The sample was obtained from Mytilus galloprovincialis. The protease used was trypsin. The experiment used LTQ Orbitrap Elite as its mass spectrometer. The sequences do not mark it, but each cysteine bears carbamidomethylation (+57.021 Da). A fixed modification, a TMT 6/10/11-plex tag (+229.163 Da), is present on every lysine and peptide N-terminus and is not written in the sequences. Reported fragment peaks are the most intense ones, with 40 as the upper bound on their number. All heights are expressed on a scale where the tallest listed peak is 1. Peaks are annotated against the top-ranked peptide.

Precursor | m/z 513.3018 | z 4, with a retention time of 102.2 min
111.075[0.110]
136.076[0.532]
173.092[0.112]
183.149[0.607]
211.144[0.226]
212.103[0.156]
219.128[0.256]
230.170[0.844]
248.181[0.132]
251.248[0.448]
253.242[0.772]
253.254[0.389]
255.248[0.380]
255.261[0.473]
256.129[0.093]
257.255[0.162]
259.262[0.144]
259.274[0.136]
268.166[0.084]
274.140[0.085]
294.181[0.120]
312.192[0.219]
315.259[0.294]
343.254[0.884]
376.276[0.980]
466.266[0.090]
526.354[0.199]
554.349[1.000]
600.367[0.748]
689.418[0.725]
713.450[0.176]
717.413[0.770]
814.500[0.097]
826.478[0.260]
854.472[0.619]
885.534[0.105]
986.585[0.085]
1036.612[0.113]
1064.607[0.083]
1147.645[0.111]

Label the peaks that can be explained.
{"y(1) +K": 376.28, "y(3) +SH": 600.37, "y(4) +L": 713.45, "y(5) +T": 814.50, "y(6) +A": 885.53, "y(7) +T": 986.59, "b(1) +L": 343.25, "b(3) +PN": 554.35, "b(4) +Y": 717.41, "b(5) +H": 854.47, "b(7) +PI": 1064.61, "b(8)-18": 1147.65, "a(1)": 315.26, "a(3)": 526.35, "a(4)": 689.42, "a(5)": 826.48, "a(7)": 1036.61, "internal TA": 173.09, "internal PI-28": 183.15, "internal PI": 211.14, "internal PN": 212.10, "internal TAT-18": 256.13, "internal TAT": 274.14, "internal PIT-18": 294.18, "internal PIT": 312.19, "immonium Y": 136.08, "tag ion": 230.17}

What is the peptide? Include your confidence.
LPNYHPITATLSHK
Chance of being right: 99%
Also possible: none